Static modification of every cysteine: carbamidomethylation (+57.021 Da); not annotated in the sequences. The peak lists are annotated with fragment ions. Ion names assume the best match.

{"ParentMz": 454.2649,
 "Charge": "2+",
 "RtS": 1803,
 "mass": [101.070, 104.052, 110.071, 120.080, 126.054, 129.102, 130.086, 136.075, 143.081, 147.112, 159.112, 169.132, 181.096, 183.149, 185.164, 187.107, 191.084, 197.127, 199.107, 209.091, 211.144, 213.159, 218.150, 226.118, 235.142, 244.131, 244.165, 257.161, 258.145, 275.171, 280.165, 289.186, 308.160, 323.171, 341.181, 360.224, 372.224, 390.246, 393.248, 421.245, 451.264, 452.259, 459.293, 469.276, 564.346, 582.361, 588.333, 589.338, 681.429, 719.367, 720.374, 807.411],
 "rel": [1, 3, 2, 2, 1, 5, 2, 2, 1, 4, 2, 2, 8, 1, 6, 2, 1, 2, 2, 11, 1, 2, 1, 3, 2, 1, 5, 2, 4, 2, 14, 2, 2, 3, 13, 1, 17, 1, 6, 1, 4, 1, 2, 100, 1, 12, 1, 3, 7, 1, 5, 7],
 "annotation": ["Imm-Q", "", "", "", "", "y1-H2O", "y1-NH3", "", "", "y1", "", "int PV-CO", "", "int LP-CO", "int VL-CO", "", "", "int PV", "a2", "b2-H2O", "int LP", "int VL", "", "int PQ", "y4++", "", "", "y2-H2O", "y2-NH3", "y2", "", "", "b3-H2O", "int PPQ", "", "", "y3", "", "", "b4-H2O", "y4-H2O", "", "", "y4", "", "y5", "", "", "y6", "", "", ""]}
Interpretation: EPVLPPQK (confidence 99%)
Mods: none | Error: -2.4 ppm | Bond coverage: 6 of 7 | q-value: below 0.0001 | Species: Homo sapiens | Precursor neutral mass: 906.515 Da | Order not shown by the fragments: E1-P2

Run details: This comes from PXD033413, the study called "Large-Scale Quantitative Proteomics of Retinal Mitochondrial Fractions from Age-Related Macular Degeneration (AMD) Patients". Sample origin: Homo sapiens. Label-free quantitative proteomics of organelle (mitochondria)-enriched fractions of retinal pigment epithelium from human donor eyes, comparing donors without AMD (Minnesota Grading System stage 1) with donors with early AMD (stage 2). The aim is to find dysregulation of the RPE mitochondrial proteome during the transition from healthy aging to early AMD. Experimental condition: material: retinal pigment epithelium, organelle-enriched fraction; clinical group: early AMD (Minnesota Grading System stage 2). The protease used was trypsin. Spectra from Orbitrap Fusion Lumos.